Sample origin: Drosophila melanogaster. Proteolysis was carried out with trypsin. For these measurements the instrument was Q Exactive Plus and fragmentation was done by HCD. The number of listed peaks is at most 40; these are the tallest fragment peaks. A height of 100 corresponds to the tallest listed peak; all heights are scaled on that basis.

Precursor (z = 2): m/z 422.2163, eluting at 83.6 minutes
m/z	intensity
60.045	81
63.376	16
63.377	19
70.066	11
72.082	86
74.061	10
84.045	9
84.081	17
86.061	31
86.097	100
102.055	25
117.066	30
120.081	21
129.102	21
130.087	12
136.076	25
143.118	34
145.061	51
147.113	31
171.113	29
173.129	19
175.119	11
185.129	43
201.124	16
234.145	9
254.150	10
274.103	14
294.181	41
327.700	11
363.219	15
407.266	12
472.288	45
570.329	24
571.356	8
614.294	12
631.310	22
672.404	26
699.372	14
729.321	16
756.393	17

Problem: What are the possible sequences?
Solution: SGEYIFK
Conf.: 0.99

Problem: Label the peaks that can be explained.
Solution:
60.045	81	a1
63.376	16	unknown
63.377	19	unknown
70.066	11	unknown
72.082	86	unknown
74.061	10	unknown
84.045	9	imm. E-H2O
84.081	17	imm. K-NH3
86.061	31	unknown
86.097	100	imm. L/I
102.055	25	imm. E
117.066	30	a2
120.081	21	imm. F
129.102	21	y1-H2O
130.087	12	y1-NH3
136.076	25	imm. Y
143.118	34	unknown
145.061	51	b2
147.113	31	y1
171.113	29	unknown
173.129	19	unknown
175.119	11	unknown
185.129	43	unknown
201.124	16	unknown
234.145	9	unknown
254.150	10	unknown
274.103	14	b3
294.181	41	y2
327.700	11	unknown
363.219	15	unknown
407.266	12	y3
472.288	45	unknown
570.329	24	y4
571.356	8	unknown
614.294	12	unknown
631.310	22	unknown
672.404	26	unknown
699.372	14	y5
729.321	16	unknown
756.393	17	y6

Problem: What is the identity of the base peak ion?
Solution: The signal at m/z 86.097 corresponds to imm. L/I, namely the immonium ion of leucine or isoleucine.

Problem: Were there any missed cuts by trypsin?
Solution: It has none.

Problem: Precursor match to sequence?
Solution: The theoretical m/z is 422.2160, which gives an error of +0.7 ppm.

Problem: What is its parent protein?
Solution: FI04003p (CG1371-RA, B9EQR0), residues 266 to 272; it is shared, with other genes numbering 2.